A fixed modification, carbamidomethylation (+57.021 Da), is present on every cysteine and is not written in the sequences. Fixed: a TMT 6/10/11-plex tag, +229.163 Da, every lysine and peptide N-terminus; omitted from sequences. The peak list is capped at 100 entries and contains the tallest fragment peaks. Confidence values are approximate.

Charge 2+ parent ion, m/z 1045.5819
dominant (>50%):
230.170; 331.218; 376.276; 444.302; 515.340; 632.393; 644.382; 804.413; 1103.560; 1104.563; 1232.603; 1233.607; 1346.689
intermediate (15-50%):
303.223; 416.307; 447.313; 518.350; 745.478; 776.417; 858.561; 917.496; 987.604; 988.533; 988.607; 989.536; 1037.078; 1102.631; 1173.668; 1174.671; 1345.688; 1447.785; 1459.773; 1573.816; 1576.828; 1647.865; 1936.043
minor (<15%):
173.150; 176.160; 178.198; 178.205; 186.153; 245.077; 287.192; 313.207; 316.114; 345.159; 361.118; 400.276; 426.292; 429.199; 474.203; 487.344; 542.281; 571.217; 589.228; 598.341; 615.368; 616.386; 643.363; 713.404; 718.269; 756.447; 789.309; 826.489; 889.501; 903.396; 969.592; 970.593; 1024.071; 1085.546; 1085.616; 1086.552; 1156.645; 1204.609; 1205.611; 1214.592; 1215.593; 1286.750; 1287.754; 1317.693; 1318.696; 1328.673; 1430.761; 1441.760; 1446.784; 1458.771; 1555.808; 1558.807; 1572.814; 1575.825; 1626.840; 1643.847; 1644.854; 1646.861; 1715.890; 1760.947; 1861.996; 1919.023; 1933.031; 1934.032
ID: TIAECLADELINAAK (prob. 0.99)
Mods: only the fixed ones | Chemical formula: C85[13C]8H158N20[15N]2O29S | Calculated monoisotopic mass: 2089.1495 Da | Bond coverage: 14 of 14 | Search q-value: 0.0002 | From protein: Small ribosomal subunit protein uS7 (Rps5, P97461) | Position in protein: 168-182 | Order not fixed by the main ion series: none
Ion assignments:
tag ion: 230.170
internal DE: 245.077
a1: 303.223
internal ADE: 316.114
b1: 331.218
internal CLA: 345.159
internal AEC: 361.118
y1: 376.276
a2: 416.307
b2-H2O: 426.292
internal LADE: 429.199
b2: 444.302
y2: 447.313
internal IAEC: 474.203
a3: 487.344
b3: 515.340
y3: 518.350
y4-NH3: 615.368
a4: 616.386
y4: 632.393
b4: 644.382
y5: 745.478
a5: 776.417
b5: 804.413
y6: 858.561
a6: 889.501
b6: 917.496
y7-H2O: 969.592
y7-H2O 13C: 970.593
y7: 987.604
b7: 988.533
y7 13C: 988.607
b7 13C: 989.536
precursor-NH3^2: 1037.078
b8-H2O: 1085.546
b8-H2O 13C: 1086.552
y8: 1102.631
b8: 1103.560
b8 13C: 1104.563
y9-NH3: 1156.645
y9: 1173.668
y9 13C: 1174.671
a9: 1204.609
a9 13C: 1205.611
b9-H2O: 1214.592
b9-H2O 13C: 1215.593
b9: 1232.603
y10: 1286.750
y10 13C: 1287.754
a10: 1317.693
a10 13C: 1318.696
b10: 1345.688
y11: 1446.784
b11: 1458.771
y12-NH3: 1558.807
b12: 1572.814
y12: 1575.825
b13: 1643.847
y13: 1646.861

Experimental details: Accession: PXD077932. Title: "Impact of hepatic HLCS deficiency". Sample source (organism): Mus musculus. Recorded for this sample: run type: fraction series; material: liver; genotype: Hlcs floxed; time: 24 h fasted; tmt mix: eGFP-injected control and iCre-injected Hlcs liver knockout; fraction: 7. The proteins had been digested by trypsin. Data were collected with HCD fragmentation on Orbitrap Fusion Lumos.